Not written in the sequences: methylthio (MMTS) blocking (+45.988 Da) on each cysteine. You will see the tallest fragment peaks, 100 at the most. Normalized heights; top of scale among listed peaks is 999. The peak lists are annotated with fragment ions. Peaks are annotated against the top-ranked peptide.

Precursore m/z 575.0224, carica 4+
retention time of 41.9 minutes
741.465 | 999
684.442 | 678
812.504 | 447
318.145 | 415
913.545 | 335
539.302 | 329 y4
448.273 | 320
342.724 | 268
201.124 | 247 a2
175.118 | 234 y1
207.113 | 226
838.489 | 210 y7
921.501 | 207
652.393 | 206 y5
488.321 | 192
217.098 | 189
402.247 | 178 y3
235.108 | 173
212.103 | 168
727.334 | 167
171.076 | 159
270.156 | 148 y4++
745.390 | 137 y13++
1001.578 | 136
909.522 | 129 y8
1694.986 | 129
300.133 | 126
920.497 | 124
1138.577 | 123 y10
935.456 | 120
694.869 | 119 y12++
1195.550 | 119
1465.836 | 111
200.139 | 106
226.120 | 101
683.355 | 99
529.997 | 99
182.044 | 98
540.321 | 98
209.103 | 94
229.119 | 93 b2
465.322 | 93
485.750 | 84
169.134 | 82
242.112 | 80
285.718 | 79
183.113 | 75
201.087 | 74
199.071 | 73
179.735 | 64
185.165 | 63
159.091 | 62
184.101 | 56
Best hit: VEDMADM[Oxidation]THLNDASVLHNLR [about even]; or VEDM[Oxidation]ADMTHLNDASVLHNLR [about even]
Protein match: Myosin heavy chain, muscle-like isoform X9 (LOC103524328, A0A3Q0JLL7)
Location: 89-108
Observed mass: 2296.060 Da

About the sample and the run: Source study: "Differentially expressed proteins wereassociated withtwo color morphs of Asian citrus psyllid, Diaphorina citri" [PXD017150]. The sample is from Diaphorina citri. Digested with trypsin. Spectra from Q Exactive.